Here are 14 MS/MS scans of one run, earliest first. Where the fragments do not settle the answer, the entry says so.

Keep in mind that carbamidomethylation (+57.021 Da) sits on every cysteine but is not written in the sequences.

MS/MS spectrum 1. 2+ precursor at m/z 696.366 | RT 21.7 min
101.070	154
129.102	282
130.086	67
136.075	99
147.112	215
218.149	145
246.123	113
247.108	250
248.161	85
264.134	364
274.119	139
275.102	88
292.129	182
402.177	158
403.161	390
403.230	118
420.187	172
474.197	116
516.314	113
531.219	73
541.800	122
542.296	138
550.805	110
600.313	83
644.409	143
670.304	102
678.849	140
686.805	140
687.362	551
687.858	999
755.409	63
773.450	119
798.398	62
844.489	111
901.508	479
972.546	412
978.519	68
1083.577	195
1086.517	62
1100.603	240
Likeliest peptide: QYQAGAEKLNAAK
Confidence: secure, 99%
Formula: C60H98N18O20; Matched intensity: 86%; Bonds covered: 10 of 12; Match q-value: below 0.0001
Peak labels:
m/z 101.07: a1
m/z 129.10: y1-H2O
m/z 130.09: y1-NH3
m/z 136.08: imm(Y)
m/z 147.11: y1
m/z 218.15: y2
m/z 264.13: a2
m/z 274.12: b2-H2O
m/z 275.10: b2-NH3
m/z 292.13: b2
m/z 402.18: b3-H2O
m/z 403.16: b3-NH3
m/z 403.23: y4
m/z 420.19: b3
m/z 474.20: b4-NH3
m/z 516.31: y5
m/z 531.22: b5-NH3
m/z 541.80: y11-H2O++
m/z 542.30: y11-NH3++
m/z 550.81: y11++
m/z 644.41: y6
m/z 687.36: prec-H2O++
m/z 687.86: prec-NH3++
m/z 773.45: y7
m/z 844.49: y8
m/z 901.51: y9
m/z 972.55: y10
m/z 1083.58: y11-NH3
m/z 1086.52: b10-NH3
m/z 1100.60: y11

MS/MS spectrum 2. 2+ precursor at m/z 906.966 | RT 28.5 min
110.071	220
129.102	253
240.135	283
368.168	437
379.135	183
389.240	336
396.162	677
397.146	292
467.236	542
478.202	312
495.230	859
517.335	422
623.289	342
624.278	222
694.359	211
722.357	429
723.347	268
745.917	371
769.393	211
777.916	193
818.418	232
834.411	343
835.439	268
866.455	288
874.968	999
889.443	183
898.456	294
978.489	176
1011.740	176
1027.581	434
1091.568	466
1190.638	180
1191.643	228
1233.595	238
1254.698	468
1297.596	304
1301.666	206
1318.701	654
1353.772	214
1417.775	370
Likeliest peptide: SGNHVQVIM[Oxidation]NAEKLEK
Confidence: secure, 99%
Formula: C76H129N23O26S; Matched intensity: 81%; Bonds covered: 9 of 15; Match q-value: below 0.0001
Peak labels:
m/z 110.07: imm(H)
m/z 129.10: y1-H2O
m/z 368.17: a4
m/z 379.14: b4-NH3
m/z 389.24: y3
m/z 396.16: b4
m/z 467.24: a5
m/z 478.20: b5-NH3
m/z 495.23: b5
m/z 517.34: y4
m/z 623.29: b6
m/z 694.36: a7
m/z 722.36: b7
m/z 745.92: y13-CH4SO++
m/z 769.39: b14++
m/z 777.92: y13++
m/z 818.42: b8-NH3
m/z 835.44: b8
m/z 874.97: prec-CH4SO++
m/z 898.46: prec-NH3++
m/z 978.49: y8
m/z 1027.58: y9-CH4SO
m/z 1091.57: y9
m/z 1190.64: y10
m/z 1191.64: y10 13C
m/z 1254.70: y11-CH4SO
m/z 1301.67: y11-NH3
m/z 1318.70: y11
m/z 1353.77: y12-CH4SO
m/z 1417.78: y12

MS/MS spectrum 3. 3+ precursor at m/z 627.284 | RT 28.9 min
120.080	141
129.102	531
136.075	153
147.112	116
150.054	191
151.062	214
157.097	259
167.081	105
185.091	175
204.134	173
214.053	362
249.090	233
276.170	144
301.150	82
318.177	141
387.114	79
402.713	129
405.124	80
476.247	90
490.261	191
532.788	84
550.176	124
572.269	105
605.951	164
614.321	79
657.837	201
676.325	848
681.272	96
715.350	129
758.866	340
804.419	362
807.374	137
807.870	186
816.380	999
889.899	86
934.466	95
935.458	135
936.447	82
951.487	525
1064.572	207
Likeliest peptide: TM[Oxidation]DSDSYLFKGETANGK
Confidence: secure, 99%
Formula: C79H122N20O31S; Matched intensity: 80%; Bonds covered: 14 of 16; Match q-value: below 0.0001
Peak labels:
m/z 120.08: imm(F)
m/z 129.10: y1-H2O
m/z 136.08: imm(Y)
m/z 147.11: y1
m/z 185.09: b2-CH4SO
m/z 204.13: y2
m/z 249.09: b2
m/z 276.17: internal-FK
m/z 301.15: y3-NH3
m/z 318.18: y3
m/z 402.71: y8++
m/z 405.12: internal-DSDS
m/z 476.25: y9++
m/z 490.26: y5
m/z 532.79: y10++
m/z 605.95: prec-CH4SO+++
m/z 614.32: y11++
m/z 657.84: y12++
m/z 676.33: y7
m/z 715.35: y13++
m/z 758.87: y14++
m/z 804.42: y8
m/z 807.37: y15-H2O++
m/z 807.87: y15-NH3++
m/z 816.38: y15++
m/z 889.90: y16++
m/z 934.47: y9-NH3
m/z 951.49: y9
m/z 1064.57: y10

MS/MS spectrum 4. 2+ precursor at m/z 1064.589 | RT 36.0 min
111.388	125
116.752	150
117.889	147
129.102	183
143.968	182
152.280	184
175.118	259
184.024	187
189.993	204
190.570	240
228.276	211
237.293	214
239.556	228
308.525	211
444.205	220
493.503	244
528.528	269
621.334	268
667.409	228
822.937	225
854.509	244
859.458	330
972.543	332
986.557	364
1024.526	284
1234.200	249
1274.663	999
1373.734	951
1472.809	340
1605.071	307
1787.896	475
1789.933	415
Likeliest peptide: KLVSNNVVSSQLNSQIIER
Confidence: probable, 90%
Formula: C90H158N28O31; Matched intensity: 36%; Bonds covered: 6 of 18; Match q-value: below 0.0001
Peak labels:
m/z 175.12: y1
m/z 854.51: b8
m/z 859.46: y7
m/z 972.54: y8
m/z 1274.66: y11
m/z 1373.73: y12
m/z 1472.81: y13

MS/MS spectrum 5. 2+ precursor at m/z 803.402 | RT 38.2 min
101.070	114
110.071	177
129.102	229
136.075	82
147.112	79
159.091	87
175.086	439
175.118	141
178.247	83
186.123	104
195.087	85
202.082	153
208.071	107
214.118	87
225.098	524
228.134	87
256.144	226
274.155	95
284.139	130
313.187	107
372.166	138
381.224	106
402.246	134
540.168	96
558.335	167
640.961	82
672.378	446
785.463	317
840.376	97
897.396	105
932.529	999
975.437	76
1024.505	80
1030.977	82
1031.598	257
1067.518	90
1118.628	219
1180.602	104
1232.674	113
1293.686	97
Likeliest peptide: GDGGSNSVFINGVQVR
Confidence: secure, 99%
Formula: C67H108N22O24; Matched intensity: 45%; Bonds covered: 9 of 15; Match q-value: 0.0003
Peak labels:
m/z 101.07: imm(Q)
m/z 175.12: y1
m/z 202.08: a3
m/z 228.13: internal-IN
m/z 402.25: y3
m/z 558.34: y5
m/z 672.38: y6
m/z 785.46: y7
m/z 932.53: y8
m/z 1031.60: y9
m/z 1118.63: y10
m/z 1232.67: y11

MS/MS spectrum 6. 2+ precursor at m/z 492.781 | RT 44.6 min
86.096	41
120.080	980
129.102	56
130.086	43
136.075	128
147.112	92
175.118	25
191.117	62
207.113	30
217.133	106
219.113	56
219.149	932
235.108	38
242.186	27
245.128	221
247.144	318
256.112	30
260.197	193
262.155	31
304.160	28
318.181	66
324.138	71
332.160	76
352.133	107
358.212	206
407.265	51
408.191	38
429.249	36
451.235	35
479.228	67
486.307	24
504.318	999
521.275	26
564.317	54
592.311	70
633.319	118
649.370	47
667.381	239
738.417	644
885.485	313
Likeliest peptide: VFAYPFLK
Confidence: secure, 99%
Formula: C52H73N9O10; Matched intensity: 90%; Bonds covered: 7 of 7; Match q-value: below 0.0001
Peak labels:
m/z 86.10: imm(L/I)
m/z 120.08: imm(F)
m/z 129.10: y1-H2O
m/z 130.09: y1-NH3
m/z 136.08: imm(Y)
m/z 147.11: y1
m/z 191.12: internal-FA-CO
m/z 207.11: internal-AY-CO
m/z 217.13: internal-PF-CO
m/z 219.11: internal-FA
m/z 219.15: a2
m/z 235.11: internal-AY
m/z 242.19: y2-H2O
m/z 245.13: internal-PF
m/z 247.14: b2
m/z 260.20: y2
m/z 318.18: b3
m/z 332.16: internal-AYP
m/z 358.21: internal-PFL
m/z 407.27: y3
m/z 408.19: internal-YPF
m/z 479.23: internal-FAYP
m/z 486.31: y4-H2O
m/z 504.32: y4
m/z 521.28: internal-YPFL
m/z 667.38: y5
m/z 738.42: y6
m/z 885.49: y7

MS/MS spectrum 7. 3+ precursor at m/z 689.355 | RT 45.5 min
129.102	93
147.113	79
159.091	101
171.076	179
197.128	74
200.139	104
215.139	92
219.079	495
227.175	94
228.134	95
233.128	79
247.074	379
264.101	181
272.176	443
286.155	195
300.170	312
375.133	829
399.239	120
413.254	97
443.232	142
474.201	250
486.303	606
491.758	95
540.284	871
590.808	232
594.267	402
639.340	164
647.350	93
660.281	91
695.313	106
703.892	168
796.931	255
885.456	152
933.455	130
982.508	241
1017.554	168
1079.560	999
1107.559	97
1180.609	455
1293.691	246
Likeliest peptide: DMQVWIITPPHFDPNKK
Confidence: secure, 99%
Formula: C96H144N24O25S; Matched intensity: 89%; Bonds covered: 11 of 16; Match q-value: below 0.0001
Peak labels:
m/z 129.10: y1-H2O
m/z 147.11: y1
m/z 159.09: imm(W)
m/z 197.13: internal-IT-H2O
m/z 200.14: internal-QV-CO
m/z 215.14: internal-IT
m/z 219.08: a2
m/z 227.18: internal-II
m/z 228.13: internal-QV
m/z 247.07: b2
m/z 272.18: internal-WI-CO
m/z 286.16: internal-VW
m/z 300.17: internal-WI
m/z 375.13: b3
m/z 399.24: internal-VWI
m/z 413.25: internal-WII
m/z 443.23: y7++
m/z 474.20: b4
m/z 486.30: y4
m/z 491.76: y8++
m/z 540.28: y9++
m/z 590.81: y10++
m/z 594.27: internal-PPHFD
m/z 647.35: y11++
m/z 660.28: b5
m/z 703.89: y12++
m/z 796.93: y13++
m/z 885.46: y7
m/z 982.51: y8
m/z 1079.56: y9
m/z 1180.61: y10
m/z 1293.69: y11

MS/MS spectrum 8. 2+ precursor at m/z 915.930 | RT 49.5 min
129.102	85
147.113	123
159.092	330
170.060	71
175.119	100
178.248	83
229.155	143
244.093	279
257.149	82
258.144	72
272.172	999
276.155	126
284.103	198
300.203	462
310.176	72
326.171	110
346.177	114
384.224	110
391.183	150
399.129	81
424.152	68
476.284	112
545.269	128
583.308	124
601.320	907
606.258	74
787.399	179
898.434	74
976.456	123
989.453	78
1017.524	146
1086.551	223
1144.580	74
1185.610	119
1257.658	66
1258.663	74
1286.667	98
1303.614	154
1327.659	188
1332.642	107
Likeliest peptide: WNDETVGIEWPIDEK
Confidence: secure, 99%
Formula: C83H119N19O28; Matched intensity: 43%; Bonds covered: 8 of 14; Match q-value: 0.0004
Peak labels:
m/z 129.10: y1-H2O
m/z 147.11: y1
m/z 159.09: imm(W)
m/z 258.14: y2-H2O
m/z 276.16: y2
m/z 284.10: b2-NH3
m/z 326.17: internal-PID
m/z 391.18: y3
m/z 399.13: b3-NH3
m/z 583.31: y5-H2O
m/z 601.32: y5
m/z 787.40: y6
m/z 898.43: y7-H2O
m/z 1086.55: y9
m/z 1185.61: y10
m/z 1286.67: y11

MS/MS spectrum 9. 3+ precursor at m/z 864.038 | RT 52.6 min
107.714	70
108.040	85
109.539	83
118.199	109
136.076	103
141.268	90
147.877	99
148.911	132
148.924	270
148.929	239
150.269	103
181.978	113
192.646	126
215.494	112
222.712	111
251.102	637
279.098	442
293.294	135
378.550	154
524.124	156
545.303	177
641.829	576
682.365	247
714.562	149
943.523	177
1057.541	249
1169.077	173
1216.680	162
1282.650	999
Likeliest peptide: DYMMM[Oxidation]DNDYLPQDFLHLEQR
Confidence: uncertain, 45%
Competing matches: DYMM[Oxidation]MDNDYLPQDFLHLEQR - outside chance, 30%; DYM[Oxidation]MMDNDYLPQDFLHLEQR - outside chance, 10%
Peak labels, taking the likeliest candidate:
m/z 136.08: imm(Y)
m/z 251.10: a2
m/z 279.10: b2
m/z 545.30: y4
m/z 641.83: y10++
m/z 682.37: y5
m/z 1057.54: y8
m/z 1282.65: y10

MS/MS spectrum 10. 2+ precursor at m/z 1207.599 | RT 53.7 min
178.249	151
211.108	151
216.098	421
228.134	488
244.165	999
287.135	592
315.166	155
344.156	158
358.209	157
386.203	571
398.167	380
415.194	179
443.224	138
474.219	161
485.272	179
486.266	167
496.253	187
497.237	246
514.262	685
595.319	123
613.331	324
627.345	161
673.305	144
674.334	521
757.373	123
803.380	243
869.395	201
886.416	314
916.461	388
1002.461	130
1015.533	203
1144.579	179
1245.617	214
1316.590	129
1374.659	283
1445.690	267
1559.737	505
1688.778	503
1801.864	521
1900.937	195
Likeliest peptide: VQSQAVIENAETEVLESIDDPK
Confidence: secure, 99%
Formula: C102H168N26O41; Matched intensity: 83%; Bonds covered: 17 of 21; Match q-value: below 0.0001
Peak labels:
m/z 211.11: b2-NH3
m/z 216.10: internal-QS
m/z 228.13: b2
m/z 244.17: y2
m/z 287.14: internal-SQA
m/z 315.17: b3
m/z 344.16: internal-QSQ
m/z 386.20: internal-SQAV
m/z 415.19: internal-QSQA
m/z 443.22: b4
m/z 474.22: y4
m/z 486.27: a5
m/z 496.25: b5-H2O
m/z 497.24: b5-NH3
m/z 514.26: b5
m/z 595.32: b6-H2O
m/z 613.33: b6
m/z 674.33: y6
m/z 803.38: y7
m/z 916.46: y8
m/z 1015.53: y9
m/z 1144.58: y10
m/z 1245.62: y11
m/z 1374.66: y12
m/z 1445.69: y13
m/z 1559.74: y14
m/z 1688.78: y15
m/z 1801.86: y16
m/z 1900.94: y17

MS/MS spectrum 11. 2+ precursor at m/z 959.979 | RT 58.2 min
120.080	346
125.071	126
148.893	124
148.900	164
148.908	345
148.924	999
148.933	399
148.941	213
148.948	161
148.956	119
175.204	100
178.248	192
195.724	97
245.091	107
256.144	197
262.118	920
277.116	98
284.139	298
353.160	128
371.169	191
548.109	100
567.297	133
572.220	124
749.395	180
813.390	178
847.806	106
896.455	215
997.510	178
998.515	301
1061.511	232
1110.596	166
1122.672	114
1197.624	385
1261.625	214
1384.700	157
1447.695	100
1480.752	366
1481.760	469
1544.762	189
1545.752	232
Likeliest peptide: FNIPWSLTFGYGITM[Oxidation]R
Confidence: probable, 90%
Formula: C91H131N21O23S; Matched intensity: 46%; Bonds covered: 6 of 15; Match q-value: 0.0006
Peak labels:
m/z 120.08: imm(F)
m/z 245.09: b2-NH3
m/z 262.12: b2
m/z 353.16: internal-PWS-H2O
m/z 371.17: internal-PWS
m/z 749.40: y7-CH4SO
m/z 813.39: y7
m/z 997.51: y9-CH4SO
m/z 1061.51: y9
m/z 1110.60: y10-CH4SO
m/z 1197.62: y11-CH4SO
m/z 1261.63: y11
m/z 1447.70: y12
m/z 1480.75: y13-CH4SO
m/z 1481.76: y13-CH4SO 13C
m/z 1544.76: y13

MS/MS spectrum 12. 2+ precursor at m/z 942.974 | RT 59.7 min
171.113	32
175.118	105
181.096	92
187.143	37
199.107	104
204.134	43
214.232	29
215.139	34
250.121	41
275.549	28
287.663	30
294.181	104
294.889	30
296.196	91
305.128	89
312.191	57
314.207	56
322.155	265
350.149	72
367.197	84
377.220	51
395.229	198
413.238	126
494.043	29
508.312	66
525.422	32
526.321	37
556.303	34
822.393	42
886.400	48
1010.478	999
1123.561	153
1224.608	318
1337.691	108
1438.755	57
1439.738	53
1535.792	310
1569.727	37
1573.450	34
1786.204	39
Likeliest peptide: WYPTITIPVMVYMDR
Confidence: secure, 99%
Formula: C89H133N19O22S2; Matched intensity: 70%; Bonds covered: 6 of 14; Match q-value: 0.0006
Peak labels:
m/z 171.11: internal-PT-CO
m/z 175.12: y1
m/z 181.10: internal-PT-H2O
m/z 187.14: internal-TI-CO
m/z 199.11: internal-PT
m/z 215.14: internal-TI
m/z 294.18: internal-PTI-H2O
m/z 312.19: internal-PTI
m/z 322.16: a2
m/z 350.15: b2
m/z 413.24: internal-PTIT
m/z 526.32: internal-PTITI
m/z 1010.48: y8
m/z 1123.56: y9
m/z 1224.61: y10
m/z 1337.69: y11
m/z 1535.79: y13

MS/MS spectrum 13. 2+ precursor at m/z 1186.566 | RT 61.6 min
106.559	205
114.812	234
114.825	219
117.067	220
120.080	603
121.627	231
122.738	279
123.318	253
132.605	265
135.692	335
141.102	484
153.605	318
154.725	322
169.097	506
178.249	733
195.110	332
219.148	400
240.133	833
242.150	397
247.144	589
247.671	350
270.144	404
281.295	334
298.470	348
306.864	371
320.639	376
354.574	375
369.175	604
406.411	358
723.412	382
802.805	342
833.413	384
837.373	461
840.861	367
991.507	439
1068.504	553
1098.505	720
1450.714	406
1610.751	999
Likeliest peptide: VFFPAAEPFGEYMYNYLVSK
Confidence: uncertain, 60%
Peak labels:
m/z 120.08: imm(F)
m/z 219.15: a2
m/z 247.14: b2
m/z 723.41: y6
m/z 1610.75: y13

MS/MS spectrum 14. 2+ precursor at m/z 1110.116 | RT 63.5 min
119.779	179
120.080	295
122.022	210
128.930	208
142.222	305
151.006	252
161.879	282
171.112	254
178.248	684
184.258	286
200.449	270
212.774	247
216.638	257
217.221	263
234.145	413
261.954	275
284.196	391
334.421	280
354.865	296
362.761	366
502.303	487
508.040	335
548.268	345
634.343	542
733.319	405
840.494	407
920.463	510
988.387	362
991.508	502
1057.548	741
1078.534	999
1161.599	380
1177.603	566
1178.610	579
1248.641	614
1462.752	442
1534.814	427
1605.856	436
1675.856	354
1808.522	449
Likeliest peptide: LGLLFAAATLAVSASAQTVAESK
Confidence: secure, 99%
Formula: C99H167N25O32; Matched intensity: 43%; Bonds covered: 11 of 22; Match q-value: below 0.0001
Peak labels:
m/z 120.08: imm(F)
m/z 171.11: b2
m/z 234.15: y2
m/z 284.20: b3
m/z 634.34: y6
m/z 840.49: b9-H2O
m/z 920.46: y9
m/z 991.51: y10
m/z 1078.53: y11
m/z 1177.60: y12
m/z 1178.61: y12 13C
m/z 1248.64: y13
m/z 1462.75: y15
m/z 1675.86: y18

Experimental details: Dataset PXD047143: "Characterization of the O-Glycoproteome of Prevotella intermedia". Derived from Prevotella intermedia ATCC 25611 = DSM 20706. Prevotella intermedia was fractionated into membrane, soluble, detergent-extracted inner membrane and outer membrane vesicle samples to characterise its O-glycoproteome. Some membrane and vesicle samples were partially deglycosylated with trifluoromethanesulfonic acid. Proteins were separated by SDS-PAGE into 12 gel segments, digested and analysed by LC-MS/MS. Sample conditions: strain: ATCC 25611. Digested with trypsin. The experiment used Orbitrap Fusion Lumos as its mass spectrometer.